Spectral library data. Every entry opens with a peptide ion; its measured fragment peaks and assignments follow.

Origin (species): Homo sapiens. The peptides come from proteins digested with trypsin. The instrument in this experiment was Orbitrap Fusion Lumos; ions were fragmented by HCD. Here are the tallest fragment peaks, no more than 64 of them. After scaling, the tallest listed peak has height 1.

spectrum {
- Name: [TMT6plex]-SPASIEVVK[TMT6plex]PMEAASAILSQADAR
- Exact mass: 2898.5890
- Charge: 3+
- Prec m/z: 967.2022
| Ion m/z | Intensity | annotation |
| :--- | :--- | :--- |
| 1530.768 | 0.41 | y15 |
| 1372.245 | 0.24 |  |
| 1369.836 | 0.06 | b9 |
| 1336.228 | 0.12 |  |
| 1335.710 | 0.06 |  |
| 1328.241 | 0.23 | b22++ isotope |
| 1327.741 | 0.10 | b22++ |
| 1294.721 | 0.06 |  |
| 1292.715 | 0.49 |  |
| 1292.198 | 0.10 | y23++ |
| 1214.724 | 0.07 |  |
| 1208.676 | 0.09 |  |
| 1173.628 | 0.15 | y12 |
| 1165.150 | 0.08 |  |
| 1127.663 | 0.14 | b18++ isotope |
| 1127.162 | 0.05 | b18++ |
| 1124.096 | 0.08 |  |
| 1102.591 | 0.10 | y11 |
| 1070.608 | 0.09 | b17++ |
| 1053.659 | 0.08 |  |
| 1044.089 | 0.12 | y18++ isotope |
| 1043.584 | 0.06 | y18++ |
| 1031.556 | 0.10 | y10 |
| 1029.625 | 0.06 |  |
| 1014.575 | 0.18 | b16++ isotope |
| 1014.069 | 0.12 | b16++ |
| 1012.593 | 0.19 | b8 |
| 1005.056 | 0.13 | b16-H2O++ |
| 994.553 | 0.12 | y17++ isotope |
| 994.050 | 0.09 | y17++ |
| 978.553 | 0.09 | b15++ |
| 961.542 | 0.26 | prec-NH3+++ |
| 957.543 | 0.09 |  |
| 944.518 | 0.22 | y9 |
| 935.529 | 0.13 | b14++ isotope |
| 935.034 | 0.09 | b14++ |
| 913.525 | 0.18 | b7 |
| 900.019 | 0.14 | b13++ isotope |
| 899.520 | 0.08 | b13++ |
| 897.512 | 0.10 |  |
| 896.527 | 0.09 |  |
| 885.535 | 0.06 |  |
| 873.487 | 0.07 | y8 |
| 864.001 | 0.15 | b12++ |
| 814.454 | 0.28 | b6 |
| 801.472 | 0.07 |  |
| 799.476 | 0.07 | b11++ |
| 760.392 | 0.08 | y7 |
| 685.429 | 1.00 | b9++ |
| 671.433 | 0.13 |  |
| 647.311 | 0.08 | y6 |
| 572.326 | 0.12 | b4 |
| 498.255 | 0.08 | internal PASIE |
| 456.339 | 0.06 |  |
| 343.257 | 0.05 |  |
| 317.203 | 0.47 | b1 |
| 289.207 | 0.15 | a1 |
| 256.129 | 0.05 | internal PAS |
| 246.156 | 0.80 | y2 |
| 230.170 | 0.71 | cleaved tag |
| 216.097 | 0.06 | internal SQ |
| 178.328 | 0.34 |  |
| 175.118 | 0.13 | y1 |
| 173.149 | 0.05 |  |
}
Match confidence: 99%

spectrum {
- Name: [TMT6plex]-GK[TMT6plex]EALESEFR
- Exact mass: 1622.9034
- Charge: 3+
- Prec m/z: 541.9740
| Ion m/z | Intensity | annotation |
| :--- | :--- | :--- |
| 1315.670 | 0.02 |  |
| 1313.661 | 0.02 |  |
| 1311.648 | 0.01 |  |
| 1309.658 | 0.02 |  |
| 1147.613 | 0.01 |  |
| 1146.600 | 0.01 |  |
| 1023.562 | 0.01 |  |
| 929.529 | 0.01 |  |
| 870.501 | 0.08 |  |
| 851.421 | 0.03 | y7 |
| 779.492 | 0.01 |  |
| 773.451 | 0.23 |  |
| 734.397 | 0.20 |  |
| 733.896 | 0.14 |  |
| 733.402 | 0.01 |  |
| 725.394 | 0.04 |  |
| 713.379 | 0.02 |  |
| 697.877 | 0.04 |  |
| 676.397 | 0.13 |  |
| 667.298 | 0.01 | y5 |
| 659.371 | 0.02 |  |
| 651.868 | 0.19 | b8++ |
| 650.362 | 0.02 |  |
| 642.864 | 0.02 | b8-H2O++ |
| 637.872 | 0.07 |  |
| 587.347 | 0.08 | b7++ |
| 578.343 | 0.02 | b7-H2O++ |
| 573.347 | 0.02 |  |
| 568.830 | 0.03 |  |
| 562.354 | 0.13 |  |
| 543.832 | 0.11 | b6++ |
| 538.263 | 0.03 | y4 |
| 535.972 | 0.03 | prec-H2O+++ |
| 529.834 | 0.02 |  |
| 504.371 | 0.01 |  |
| 479.310 | 0.04 | b5++ |
| 467.240 | 0.01 |  |
| 465.313 | 0.02 |  |
| 435.755 | 1.00 |  |
| 427.243 | 0.03 |  |
| 422.768 | 0.04 | b4++ |
| 398.181 | 0.01 |  |
| 387.230 | 0.30 |  |
| 378.715 | 0.07 |  |
| 376.276 | 0.12 |  |
| 373.253 | 0.02 |  |
| 322.187 | 0.17 | y2 |
| 309.156 | 0.02 |  |
| 305.160 | 0.03 | y2-NH3 |
| 261.122 | 0.01 | y4-NH3++ |
| 233.128 | 0.03 |  |
| 230.169 | 0.09 | cleaved tag |
| 228.133 | 0.01 |  |
| 213.159 | 0.02 |  |
| 212.102 | 0.05 |  |
| 190.097 | 0.01 |  |
| 185.164 | 0.05 |  |
| 184.108 | 0.01 |  |
| 178.331 | 0.04 |  |
| 175.118 | 0.07 | y1 |
| 158.092 | 0.02 | y1-NH3 |
| 136.075 | 0.02 |  |
| 120.080 | 0.05 | F immonium |
| 110.071 | 0.01 |  |
}
Match confidence: 99%

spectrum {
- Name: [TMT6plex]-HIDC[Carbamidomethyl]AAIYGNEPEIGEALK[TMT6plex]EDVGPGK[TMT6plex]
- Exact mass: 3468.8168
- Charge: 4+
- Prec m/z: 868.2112
| Ion m/z | Intensity | annotation |
| :--- | :--- | :--- |
| 1473.703 | 0.08 | b11 |
| 1344.647 | 0.07 | b10 |
| 1343.704 | 0.09 |  |
| 1311.692 | 0.14 |  |
| 1231.150 | 0.13 |  |
| 1230.633 | 0.15 |  |
| 1173.590 | 0.10 | b8 |
| 1149.622 | 0.13 | y18++ isotope |
| 1149.122 | 0.07 | y18++ |
| 1121.110 | 0.07 |  |
| 1115.615 | 0.20 |  |
| 1105.284 | 0.09 |  |
| 1071.588 | 0.07 |  |
| 1064.088 | 0.07 |  |
| 1036.585 | 0.07 |  |
| 1010.527 | 0.54 | b7 |
| 999.068 | 1.00 | y15++ |
| 982.538 | 0.08 | a7 |
| 972.529 | 0.09 |  |
| 950.540 | 0.09 | y14++ |
| 930.505 | 0.12 | y7 |
| 897.444 | 0.95 | b6 |
| 887.500 | 0.08 |  |
| 886.022 | 0.24 | y13++ |
| 859.456 | 0.14 |  |
| 829.480 | 0.55 | y12++ |
| 826.408 | 0.32 | b5 |
| 801.478 | 0.14 |  |
| 755.373 | 0.08 | b4 |
| 737.354 | 0.09 | b11++ |
| 736.448 | 0.15 | y10++ |
| 700.925 | 0.10 | y9++ |
| 700.418 | 0.08 |  |
| 686.440 | 0.33 | y5 |
| 666.716 | 0.07 |  |
| 644.387 | 0.14 | y8++ |
| 621.303 | 0.17 |  |
| 595.341 | 0.19 | b3 |
| 587.371 | 0.50 | y4 |
| 545.277 | 0.07 |  |
| 530.351 | 0.22 | y3 |
| 508.222 | 0.07 |  |
| 505.769 | 0.11 | b7++ |
| 480.316 | 0.07 | b2 |
| 464.178 | 0.09 | internal YGNE |
| 449.226 | 0.71 | b6++ |
| 435.227 | 0.09 |  |
| 433.298 | 0.08 | y2 |
| 413.708 | 0.66 | b5++ |
| 393.191 | 0.26 |  |
| 378.189 | 0.28 | b4++ |
| 376.275 | 0.11 | y1 |
| 368.203 | 0.33 |  |
| 367.230 | 0.16 | b1 |
| 364.193 | 0.07 |  |
| 340.187 | 0.08 | internal PEI |
| 335.135 | 0.12 | internal YGN |
| 332.686 | 0.09 |  |
| 298.173 | 0.08 | b3++ |
| 230.170 | 0.30 | cleaved tag |
| 227.102 | 0.25 | internal EP |
| 199.107 | 0.11 | internal EP-CO |
| 178.322 | 0.23 |  |
| 136.075 | 0.25 | Y immonium |
}
Match confidence: 99%

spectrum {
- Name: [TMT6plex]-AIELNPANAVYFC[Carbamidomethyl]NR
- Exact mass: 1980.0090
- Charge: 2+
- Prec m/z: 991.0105
| Ion m/z | Intensity | annotation |
| :--- | :--- | :--- |
| 1824.908 | 0.06 |  |
| 1681.805 | 0.10 |  |
| 1568.737 | 0.18 |  |
| 1567.720 | 0.09 | y13 |
| 1439.688 | 0.21 | y12 isotope |
| 1438.685 | 0.16 | y12 |
| 1326.606 | 0.32 | y11 isotope |
| 1325.609 | 0.29 | y11 |
| 1309.600 | 0.06 |  |
| 1308.574 | 0.06 | y11-NH3 |
| 1222.700 | 0.12 | b10 |
| 1211.560 | 0.76 | y10 |
| 1194.534 | 0.06 | y10-NH3 |
| 1123.623 | 0.16 | b9 |
| 1114.511 | 0.07 | y9 |
| 1053.595 | 0.10 | b8 isotope |
| 1052.584 | 0.09 | b8 |
| 1043.471 | 0.16 | y8 |
| 982.999 | 0.38 | prec-NH3++ isotope |
| 982.773 | 0.05 |  |
| 982.498 | 0.18 | prec-NH3++ |
| 946.007 | 0.06 |  |
| 938.552 | 0.09 | b7 |
| 929.428 | 0.13 | y7 |
| 874.435 | 0.05 |  |
| 867.527 | 0.04 |  |
| 858.397 | 0.11 | y6 |
| 770.461 | 0.91 | b5 |
| 759.324 | 0.17 | y5 |
| 742.469 | 0.11 | a5 |
| 742.318 | 0.04 |  |
| 725.442 | 0.04 |  |
| 656.419 | 0.46 | b4 |
| 628.424 | 0.12 | a4 |
| 616.302 | 0.06 |  |
| 596.262 | 0.10 | y4 |
| 579.240 | 0.08 | y4-NH3 |
| 562.319 | 0.20 |  |
| 543.334 | 1.00 | b3 |
| 515.339 | 0.20 | a3 |
| 469.780 | 0.07 |  |
| 453.245 | 0.05 | internal PANAV |
| 449.193 | 0.09 | y3 |
| 434.255 | 0.04 |  |
| 432.165 | 0.09 | y3-NH3 |
| 415.142 | 0.05 |  |
| 414.292 | 0.50 | b2 |
| 386.297 | 0.22 | a2 |
| 354.178 | 0.09 | internal PANA |
| 301.207 | 0.86 | b1 |
| 289.161 | 0.06 | y2 |
| 283.140 | 0.13 | internal NPA |
| 273.212 | 0.31 | a1 |
| 272.135 | 0.10 | y2-NH3 |
| 243.135 | 0.04 | internal IE |
| 230.170 | 0.58 | cleaved tag |
| 188.158 | 0.05 |  |
| 178.335 | 0.28 |  |
| 178.316 | 0.11 |  |
| 175.118 | 0.22 | y1 |
| 173.149 | 0.05 |  |
| 158.092 | 0.04 | y1-NH3 |
| 136.075 | 0.06 | Y immonium |
| 110.165 | 0.06 |  |
}
Match confidence: 99%